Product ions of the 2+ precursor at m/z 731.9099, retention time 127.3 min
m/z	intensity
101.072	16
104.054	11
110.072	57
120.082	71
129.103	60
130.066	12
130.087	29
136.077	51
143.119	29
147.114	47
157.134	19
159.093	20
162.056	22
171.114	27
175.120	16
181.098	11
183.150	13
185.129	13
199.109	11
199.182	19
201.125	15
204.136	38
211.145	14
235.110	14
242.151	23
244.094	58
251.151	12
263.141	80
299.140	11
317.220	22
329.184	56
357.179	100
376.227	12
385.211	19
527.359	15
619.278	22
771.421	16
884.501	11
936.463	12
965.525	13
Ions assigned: y1 = 147.114; y2 = 204.136; y3 = 317.220; y5 = 527.359; y8 = 965.525; b4 = 385.211; b8 = 936.463; y1-NH3 = 130.087; a2 = 129.103; Imm-H = 110.072; Imm-W = 159.093
Putative IDs:
* VGIDIHDWPLLGK: 99%
Theoretical neutral mass: 1461.7980 Da; Explained intensity: 30%; Bond coverage: 6 of 12; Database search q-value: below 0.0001; Protein match: Gst2p (GST2, Q5AFB4); Position in protein: 186-198; Taxon: Candida albicans; Precursor neutral mass: 1461.805 Da; Order taken from the database: V1-D4, H6-W8, P9-L10

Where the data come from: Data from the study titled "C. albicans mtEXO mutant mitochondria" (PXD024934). The material is from Candida albicans. The sample: material: isolated mitochondria; extract: FASP trypsin digest. Enzyme: trypsin. The spectra come from LTQ Orbitrap Elite, and fragmentation was by HCD.